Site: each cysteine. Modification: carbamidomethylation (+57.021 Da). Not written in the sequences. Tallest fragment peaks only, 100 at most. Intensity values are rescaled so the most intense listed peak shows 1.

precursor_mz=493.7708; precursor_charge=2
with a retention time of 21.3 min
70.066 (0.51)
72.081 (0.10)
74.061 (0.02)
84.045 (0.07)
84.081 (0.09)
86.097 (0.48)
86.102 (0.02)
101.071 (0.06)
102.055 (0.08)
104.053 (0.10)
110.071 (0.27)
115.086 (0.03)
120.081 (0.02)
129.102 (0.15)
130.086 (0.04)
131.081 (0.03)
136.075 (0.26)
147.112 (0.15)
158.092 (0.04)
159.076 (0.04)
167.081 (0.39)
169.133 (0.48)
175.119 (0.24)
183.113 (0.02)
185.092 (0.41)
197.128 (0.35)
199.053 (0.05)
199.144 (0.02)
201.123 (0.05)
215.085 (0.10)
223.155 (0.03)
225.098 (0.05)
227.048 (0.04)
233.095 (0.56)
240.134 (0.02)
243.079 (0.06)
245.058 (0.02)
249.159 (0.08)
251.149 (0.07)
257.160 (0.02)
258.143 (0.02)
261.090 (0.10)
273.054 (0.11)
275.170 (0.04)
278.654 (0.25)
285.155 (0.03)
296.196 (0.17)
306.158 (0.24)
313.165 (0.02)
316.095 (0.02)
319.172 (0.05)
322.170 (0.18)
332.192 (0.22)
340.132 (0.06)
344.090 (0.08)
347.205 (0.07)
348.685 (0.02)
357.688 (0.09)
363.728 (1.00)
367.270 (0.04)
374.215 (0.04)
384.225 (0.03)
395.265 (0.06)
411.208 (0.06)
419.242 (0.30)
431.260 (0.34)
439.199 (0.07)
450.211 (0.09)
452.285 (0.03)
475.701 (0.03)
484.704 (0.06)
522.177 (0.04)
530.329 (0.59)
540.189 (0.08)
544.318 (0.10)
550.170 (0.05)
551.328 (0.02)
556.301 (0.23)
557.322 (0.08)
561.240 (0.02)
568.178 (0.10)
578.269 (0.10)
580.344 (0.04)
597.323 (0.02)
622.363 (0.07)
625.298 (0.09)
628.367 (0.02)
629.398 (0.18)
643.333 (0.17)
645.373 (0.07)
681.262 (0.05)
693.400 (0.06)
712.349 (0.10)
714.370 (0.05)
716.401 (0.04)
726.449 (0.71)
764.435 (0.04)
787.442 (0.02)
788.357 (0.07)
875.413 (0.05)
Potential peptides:
#1 EMPVVVGQK | 0.99
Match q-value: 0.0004
Matched peaks: immonium P at 70.066; immonium V at 72.081; immonium E-18 at 84.045; immonium K-17 at 84.081; immonium Q at 101.071; a1 at 102.055; immonium M at 104.053; y1-18 at 129.102; y1-17 at 130.086; y1 at 147.112; a2 at 233.095; b2-18 at 243.079; y2-18 at 257.160; y2-17 at 258.143; b2 at 261.090; y2 at 275.170; VGQ internal at 285.155; PVV internal at 296.196; y3 at 332.192; b3-18 at 340.132; y7^2 at 363.728; VVGQ internal at 384.225; PVVV internal at 395.265; y4 at 431.260; b4-18 at 439.199; PVVVG internal at 452.285; y5 at 530.329; PVVVGQ internal at 580.344; y6 at 629.398; y7 at 726.449
Probable co-eluting peptide: TRPPVAAAATGLAQR, 3+, precursor 493.95. Ions: y1 at 175.119; y3 at 374.215; y5 at 544.318; b5 at 551.328; b6 at 622.363; b7 at 693.400; y7 at 716.401; b8 at 764.435; y8 at 787.442

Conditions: The sample was prepared from Nezara viridula. Conditions of this sample: material: salivary glands; sex and stage: mature female; extract: soluble protein extract, trypsin digest. Digestion protease: trypsin. The instrument in this experiment was Q Exactive Plus.